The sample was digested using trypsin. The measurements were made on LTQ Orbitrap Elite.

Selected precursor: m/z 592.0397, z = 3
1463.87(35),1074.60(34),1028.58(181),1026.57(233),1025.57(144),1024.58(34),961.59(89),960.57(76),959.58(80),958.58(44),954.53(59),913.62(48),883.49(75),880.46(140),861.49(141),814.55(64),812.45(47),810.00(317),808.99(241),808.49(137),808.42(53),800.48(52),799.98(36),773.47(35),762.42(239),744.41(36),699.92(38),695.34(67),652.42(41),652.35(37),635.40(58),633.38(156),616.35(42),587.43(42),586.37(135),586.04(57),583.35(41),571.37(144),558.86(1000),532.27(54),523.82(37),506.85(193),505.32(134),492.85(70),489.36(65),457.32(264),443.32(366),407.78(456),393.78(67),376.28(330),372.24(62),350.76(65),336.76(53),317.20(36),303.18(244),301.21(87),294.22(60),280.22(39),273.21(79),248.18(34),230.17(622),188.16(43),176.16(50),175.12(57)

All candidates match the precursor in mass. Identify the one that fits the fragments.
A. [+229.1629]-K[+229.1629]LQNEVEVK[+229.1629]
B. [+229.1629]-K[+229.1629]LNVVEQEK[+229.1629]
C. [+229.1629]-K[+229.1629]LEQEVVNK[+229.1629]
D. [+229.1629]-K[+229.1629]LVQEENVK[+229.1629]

Answer: B
The matched b and y ions number 6 for A, 17 for B, 6 for C and 6 for D.

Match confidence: 99%
Annotated peaks: whole tag at 230.17; b1²⁺ at 294.22; b2²⁺ at 350.76; y1 at 376.28; b3²⁺ at 407.78; b4²⁺ at 457.32; y2 at 505.32; b5²⁺ at 506.85; b6²⁺ at 571.37; prec-H2O³⁺ at 586.04; prec-NH3³⁺ at 586.37; b1 at 587.43; y3-NH3 at 616.35; y3 at 633.38; b7²⁺ at 635.40; b8²⁺ at 699.92; y4-H2O at 744.41; y4 at 762.42; b3 at 814.55; y5 at 861.49; b4 at 913.62; y7 at 1074.60